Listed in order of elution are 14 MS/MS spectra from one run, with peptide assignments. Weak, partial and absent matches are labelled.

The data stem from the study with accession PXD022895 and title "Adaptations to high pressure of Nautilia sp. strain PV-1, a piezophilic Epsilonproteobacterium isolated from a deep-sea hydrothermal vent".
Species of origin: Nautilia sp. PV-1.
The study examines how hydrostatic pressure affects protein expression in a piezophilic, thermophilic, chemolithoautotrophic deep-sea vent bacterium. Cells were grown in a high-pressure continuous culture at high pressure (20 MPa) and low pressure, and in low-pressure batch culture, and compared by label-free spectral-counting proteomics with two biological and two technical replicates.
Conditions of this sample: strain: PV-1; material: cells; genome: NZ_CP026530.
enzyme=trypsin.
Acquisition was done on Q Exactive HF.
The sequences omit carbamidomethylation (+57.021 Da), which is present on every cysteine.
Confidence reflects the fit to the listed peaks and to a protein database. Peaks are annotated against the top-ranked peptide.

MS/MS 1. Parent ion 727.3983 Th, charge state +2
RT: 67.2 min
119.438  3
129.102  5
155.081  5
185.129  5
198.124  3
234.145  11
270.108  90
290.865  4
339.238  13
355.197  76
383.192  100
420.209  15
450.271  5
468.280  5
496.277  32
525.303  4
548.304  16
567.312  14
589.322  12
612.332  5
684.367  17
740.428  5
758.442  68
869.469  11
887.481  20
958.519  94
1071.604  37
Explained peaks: 234.145 (y2+ +SK), 420.209 (y4+ +GE), 548.304 (y5+ +K), 758.442 (y7+ +PI), 887.481 (y8+ +E), 958.519 (y9+ +A), 1071.604 (y10+ +I), 155.081 (b2+ +[Delta:H(2)C(2)]-AG), 270.108 (b3+ +D), 383.192 (b4+ +L), 496.277 (b5+ +I), 567.312 (b6+ +A), 129.102 (y1-H2O+), 740.428 (y7-H2O+), 869.469 (y8-H2O+), 355.197 (a4+), 468.280 (a5+), 185.129 (internal-IA), 339.238 (internal-PIK), 525.303 (internal-PIKGE), 612.332 (internal-PIKGES)
Rank 1: [Delta:H(2)C(2)]-AGDLIAEPIKGESK (0.90)
Calculated mass: 1452.7824 Da
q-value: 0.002

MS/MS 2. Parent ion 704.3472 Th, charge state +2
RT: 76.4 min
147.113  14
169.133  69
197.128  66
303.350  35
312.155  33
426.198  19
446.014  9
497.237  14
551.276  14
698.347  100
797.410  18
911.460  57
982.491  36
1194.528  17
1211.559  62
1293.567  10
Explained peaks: 551.276 (y5+), 698.347 (y6+ +F), 797.410 (y7+ +V), 911.460 (y8+ +N), 982.491 (y9+ +A), 1211.559 (y11+ +DN), 197.128 (b2+ +[Delta:H(2)C(2)]-VA), 312.155 (b3+ +D), 426.198 (b4+ +N), 497.237 (b5+ +A), 1194.528 (y11-NH3+), 169.133 (a2+)
Rank 1: [Delta:H(2)C(2)]-VADNANVFSTSTR (0.80)

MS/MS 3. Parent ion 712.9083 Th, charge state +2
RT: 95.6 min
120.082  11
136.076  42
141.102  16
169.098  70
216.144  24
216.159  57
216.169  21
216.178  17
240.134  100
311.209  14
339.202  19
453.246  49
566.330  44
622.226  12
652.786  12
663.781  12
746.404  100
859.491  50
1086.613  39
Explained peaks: 746.404 (y8+), 859.491 (y9+ +I), 1086.613 (y11+ +NI), 169.098 (b2+ +[Delta:H(2)C(2)]-AA), 240.134 (b3+ +A), 339.202 (b4+ +V), 453.246 (b5+ +N), 566.330 (b6+ +I), 141.102 (a2+), 311.209 (a4+)
Rank 1: [Delta:H(2)C(2)]-AAAVNIIPTTTGAAK (0.40)

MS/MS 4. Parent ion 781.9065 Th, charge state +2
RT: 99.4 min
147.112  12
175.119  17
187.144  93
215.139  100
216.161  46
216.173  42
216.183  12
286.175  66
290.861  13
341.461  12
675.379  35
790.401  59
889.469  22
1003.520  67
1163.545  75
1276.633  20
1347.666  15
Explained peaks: 175.119 (y1+ +R), 675.379 (y6+), 790.401 (y7+ +D), 889.469 (y8+ +V), 1003.520 (y9+ +N), 1163.545 (y10+ +C), 1276.633 (y11+ +L), 1347.666 (y12+ +A), 215.139 (b2+ +TL), 286.175 (b3+ +A), 187.144 (a2+)
Rank 1: TLALCNVDNSSIVR isolated at M+1 (0.99)
Calculated mass: 1560.7930 Da
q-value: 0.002

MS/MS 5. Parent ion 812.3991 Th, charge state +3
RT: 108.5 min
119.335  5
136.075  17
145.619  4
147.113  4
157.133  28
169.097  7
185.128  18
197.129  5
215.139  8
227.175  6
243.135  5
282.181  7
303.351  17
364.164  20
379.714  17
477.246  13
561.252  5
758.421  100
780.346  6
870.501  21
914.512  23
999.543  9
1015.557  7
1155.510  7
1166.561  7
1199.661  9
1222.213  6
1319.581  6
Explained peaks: 147.113 (y1+ +K), 364.164 (y3+ +GC), 477.246 (y4+ +I), 758.421 (y7+ +PAI), 379.714 (y7++), 914.512 (y9+ +GV), 1015.557 (y10+ +T), 185.128 (b2+ +AI), 1155.510 (b11+), 780.346 (b15-H2O++), 157.133 (a2+), 169.097 (internal-PA), 197.129 (internal-VP), 215.139 (internal-IE-CO), 227.175 (internal-II), 243.135 (internal-IE), 282.181 (internal-PAI), 136.075 (Imm-Y)
Rank 1: AIEETGAHCVSYTTGVPAIIGCK isolated at M+1 (0.90)
Calculated mass: 2433.1668 Da
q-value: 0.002

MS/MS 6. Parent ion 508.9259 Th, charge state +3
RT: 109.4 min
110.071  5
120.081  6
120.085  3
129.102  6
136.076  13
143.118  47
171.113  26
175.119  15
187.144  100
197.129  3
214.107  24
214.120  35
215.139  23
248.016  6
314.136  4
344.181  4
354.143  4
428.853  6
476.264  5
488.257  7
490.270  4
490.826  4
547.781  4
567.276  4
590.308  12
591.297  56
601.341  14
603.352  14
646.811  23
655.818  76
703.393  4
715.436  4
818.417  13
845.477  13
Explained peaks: 175.119 (y1+ +R), 488.257 (y5+), 601.341 (y6+ +L), 547.781 (y11++), 591.297 (y12++ +S), 655.818 (y13++ +E), 215.139 (b2+ +TL), 344.181 (b3+ +E), 646.811 (y13-H2O++), 197.129 (b2-H2O+), 187.144 (a2+), 143.118 (internal-LG-CO), 171.113 (internal-LG)
Rank 1: TLESATLADLGQAGR plus a sodium ion in place of a proton (+21.982 Da), site not determined (0.40)

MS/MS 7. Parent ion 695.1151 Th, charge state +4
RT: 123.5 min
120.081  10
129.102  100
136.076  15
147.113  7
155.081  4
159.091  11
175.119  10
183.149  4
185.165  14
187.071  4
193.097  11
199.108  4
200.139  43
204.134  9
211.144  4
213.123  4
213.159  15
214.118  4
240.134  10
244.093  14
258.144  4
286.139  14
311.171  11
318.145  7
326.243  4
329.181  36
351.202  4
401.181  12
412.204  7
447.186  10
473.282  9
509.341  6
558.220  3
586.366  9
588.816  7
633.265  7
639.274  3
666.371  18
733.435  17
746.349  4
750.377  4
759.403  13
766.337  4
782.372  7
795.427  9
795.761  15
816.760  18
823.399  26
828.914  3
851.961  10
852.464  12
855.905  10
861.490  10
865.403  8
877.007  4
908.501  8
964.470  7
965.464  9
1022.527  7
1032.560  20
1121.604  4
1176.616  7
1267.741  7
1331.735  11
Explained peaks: 147.113 (y1+ +K), 204.134 (y2+ +G), 351.202 (y3+ +F), 823.399 (y7+), 412.204 (y7++), 1022.527 (y9+ +AK), 1121.604 (y10+ +V), 1331.735 (y12+ +PL), 666.371 (y12++), 851.961 (y15++ +NEK), 908.501 (y16++ +L), 816.760 (y21+++), 200.139 (b2+ +AK), 329.181 (b3+ +E), 129.102 (y1-H2O+), 759.403 (y7-CH4SO+), 1267.741 (y12-CH4SO+), 311.171 (b3-H2O+), 318.145 (internal-PGY), 447.186 (internal-EPGY), 509.341 (internal-PLVAK), 633.265 (internal-PGYEW), 746.349 (internal-PGYEWL), 120.081 (Imm-F), 136.076 (Imm-Y), 159.091 (Imm-W), 852.464 (y15++ 13C)
Rank 1: AKEPGYEWLNEKPLVAKPDM[Oxidation]LFGK isolated at M+1 (0.90)
Calculated mass: 2775.4306 Da
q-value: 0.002

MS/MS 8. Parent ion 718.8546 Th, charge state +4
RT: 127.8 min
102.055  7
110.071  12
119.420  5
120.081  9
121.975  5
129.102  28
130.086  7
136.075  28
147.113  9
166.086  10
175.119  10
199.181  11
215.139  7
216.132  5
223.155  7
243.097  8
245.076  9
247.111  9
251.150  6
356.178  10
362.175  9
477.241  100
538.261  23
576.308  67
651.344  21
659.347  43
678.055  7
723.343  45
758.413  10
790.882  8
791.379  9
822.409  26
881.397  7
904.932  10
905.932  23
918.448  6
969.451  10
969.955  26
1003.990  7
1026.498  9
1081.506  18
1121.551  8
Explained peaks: 175.119 (y1+ +R), 477.241 (y5+), 576.308 (y6+ +V), 251.150 (b2+ +HI), 538.261 (b5+ +DTA), 651.344 (b6+ +L), 223.155 (a2+), 102.055 (Imm-E), 110.071 (Imm-H)
Rank 1: HIDTALEDAGLSKDEIDEIVMVGGSTR isolated at M+1 (0.60)

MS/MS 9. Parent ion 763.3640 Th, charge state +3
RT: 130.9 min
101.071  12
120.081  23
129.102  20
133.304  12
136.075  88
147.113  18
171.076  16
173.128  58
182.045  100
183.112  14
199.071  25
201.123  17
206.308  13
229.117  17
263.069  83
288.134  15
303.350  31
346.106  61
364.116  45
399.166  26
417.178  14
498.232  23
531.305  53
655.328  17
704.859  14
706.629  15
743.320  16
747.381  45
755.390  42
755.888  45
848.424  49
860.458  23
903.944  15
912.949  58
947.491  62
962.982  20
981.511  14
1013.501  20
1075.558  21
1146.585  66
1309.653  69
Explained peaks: 147.113 (y1+ +K), 531.305 (y4+ +RPM), 747.381 (y6+ +TD), 860.458 (y7+ +L), 947.491 (y8+ +S), 1075.558 (y9+ +Q), 1146.585 (y10+ +A), 1309.653 (y11+ +Y), 655.328 (y11++), 704.859 (y12++ +V), 755.390 (y13++ +T), 848.424 (y14++ +W), 912.949 (y15++ +E), 263.069 (b2+ +DM[Oxidation]), 364.116 (b3+ +T), 129.102 (y1-H2O+), 903.944 (y15-H2O++), 199.071 (b2-CH4SO+), 346.106 (b3-H2O+), 173.128 (internal-TV-CO), 183.112 (internal-TV-H2O), 201.123 (internal-TV), 229.117 (internal-VE), 288.134 (internal-WT), 399.166 (internal-EWT-H2O), 417.178 (internal-EWT), 101.071 (Imm-Q), 136.075 (Imm-Y), 755.888 (y13++ 13C)
Rank 1: DM[Oxidation]TVEWTVYAQSLTDRPMK isolated at M+1 (0.99)
Calculated mass: 2286.0661 Da
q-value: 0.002

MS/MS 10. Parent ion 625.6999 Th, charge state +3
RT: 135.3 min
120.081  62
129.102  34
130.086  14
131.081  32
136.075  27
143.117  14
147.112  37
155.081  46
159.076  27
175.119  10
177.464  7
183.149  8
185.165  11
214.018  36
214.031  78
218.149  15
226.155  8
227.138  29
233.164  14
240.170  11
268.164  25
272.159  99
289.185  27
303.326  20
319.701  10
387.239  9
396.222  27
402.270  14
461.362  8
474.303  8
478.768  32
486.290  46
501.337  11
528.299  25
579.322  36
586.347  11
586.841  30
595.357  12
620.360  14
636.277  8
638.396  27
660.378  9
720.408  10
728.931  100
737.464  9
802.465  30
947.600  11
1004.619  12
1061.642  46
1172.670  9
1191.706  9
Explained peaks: 147.112 (y1+ +K), 218.149 (y2+ +A), 289.185 (y3+ +A), 402.270 (y4+ +I), 501.337 (y5+ +V), 638.396 (y6+ +H), 319.701 (y6++), 737.464 (y7+ +V), 947.600 (y9+ +PL), 474.303 (y9++), 1004.619 (y10+ +G), 1061.642 (y11+ +G), 595.357 (y12++ +Q), 728.931 (y15++ +PGI), 802.465 (y16++ +F), 159.076 (b2+ +SA), 272.159 (b3+ +I), 129.102 (y1-H2O+), 130.086 (y1-NH3+), 1172.670 (y12-NH3+), 586.841 (y12-NH3++), 131.081 (a2+), 155.081 (internal-PG), 268.164 (internal-PGI), 396.222 (internal-PGIQ), 120.081 (Imm-F)
Rank 1: SAIFPGIQGGPLVHVIAAK (0.99)
Calculated mass: 1874.0778 Da

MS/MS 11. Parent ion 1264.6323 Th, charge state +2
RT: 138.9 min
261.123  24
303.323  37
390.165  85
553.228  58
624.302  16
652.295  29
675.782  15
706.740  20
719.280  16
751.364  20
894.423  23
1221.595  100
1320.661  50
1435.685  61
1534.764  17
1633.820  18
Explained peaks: 1221.595 (y11+), 1320.661 (y12+ +V), 1435.685 (y13+ +D), 1534.764 (y14+ +V), 1633.820 (y15+ +V), 894.423 (b7+), 261.123 (internal-PY), 390.165 (internal-EPY), 553.228 (internal-PYEY), 652.295 (internal-PYEYV), 751.364 (internal-PYEYVV)
Rank 1: LEPYEYVVVDVPEEYSGAVIEK isolated at M+1 (0.60)

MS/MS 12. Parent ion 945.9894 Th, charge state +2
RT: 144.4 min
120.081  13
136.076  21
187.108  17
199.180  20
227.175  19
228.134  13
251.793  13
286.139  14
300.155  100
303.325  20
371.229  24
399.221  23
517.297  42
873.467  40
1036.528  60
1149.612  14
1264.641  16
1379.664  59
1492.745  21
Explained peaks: none
Rank 1: no peptide assigned

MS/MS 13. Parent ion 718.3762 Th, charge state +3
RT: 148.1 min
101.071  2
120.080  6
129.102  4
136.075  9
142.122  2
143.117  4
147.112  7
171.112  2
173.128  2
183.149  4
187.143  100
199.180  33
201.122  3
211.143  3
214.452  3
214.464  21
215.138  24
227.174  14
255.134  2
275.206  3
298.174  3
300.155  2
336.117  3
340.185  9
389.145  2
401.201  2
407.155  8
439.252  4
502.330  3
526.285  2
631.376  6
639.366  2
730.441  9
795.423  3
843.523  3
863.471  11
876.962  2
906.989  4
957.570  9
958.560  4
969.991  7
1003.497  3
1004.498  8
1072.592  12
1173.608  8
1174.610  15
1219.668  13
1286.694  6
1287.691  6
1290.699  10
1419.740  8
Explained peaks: 147.112 (y1+ +K), 275.206 (y2+ +K), 502.330 (y4+ +NL), 631.376 (y5+ +E), 730.441 (y6+ +V), 843.523 (y7+ +L), 957.570 (y8+ +N), 1072.592 (y9+ +N[Deamidated]), 1219.668 (y10+ +F), 1290.699 (y11+ +A), 1419.740 (y12+ +E), 795.423 (y14++ +GL), 876.962 (y15++ +Y), 969.991 (y17++ +AD), 215.138 (b2+ +TI), 401.201 (b4+ +AD), 129.102 (y1-H2O+), 187.143 (a2+), 143.117 (internal-GL-CO), 171.112 (internal-GL), 300.155 (internal-IAD), 336.117 (internal-DYG), 407.155 (internal-ADYG), 120.080 (Imm-F), 136.075 (Imm-Y)
Rank 1: TIADYGLEAFN[Deamidated]NLVENLKK (0.80) / TIADYGLEAFNN[Deamidated]LVENLKK (0.20)

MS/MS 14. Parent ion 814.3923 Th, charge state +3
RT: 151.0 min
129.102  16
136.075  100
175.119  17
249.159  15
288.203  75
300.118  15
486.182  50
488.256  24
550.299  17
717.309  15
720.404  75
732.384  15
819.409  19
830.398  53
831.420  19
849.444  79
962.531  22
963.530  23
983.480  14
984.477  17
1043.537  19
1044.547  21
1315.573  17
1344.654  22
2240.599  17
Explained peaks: 175.119 (y1+ +R), 288.203 (y2+ +L), 550.299 (y4+ +FD), 720.404 (y6+ +GI), 849.444 (y7+ +E), 962.531 (y8+ +I), 717.309 (b6+), 830.398 (b7+ +L), 984.477 (b9+ +PG), 1315.573 (b12+ +SED), 486.182 (internal-PGSED), 136.075 (Imm-Y), 963.530 (y8+ 13C)
Rank 1: M[Oxidation]PELTELPGSEDYIEGIFDLR isolated at M+1 (0.99)
Calculated mass: 2439.1516 Da
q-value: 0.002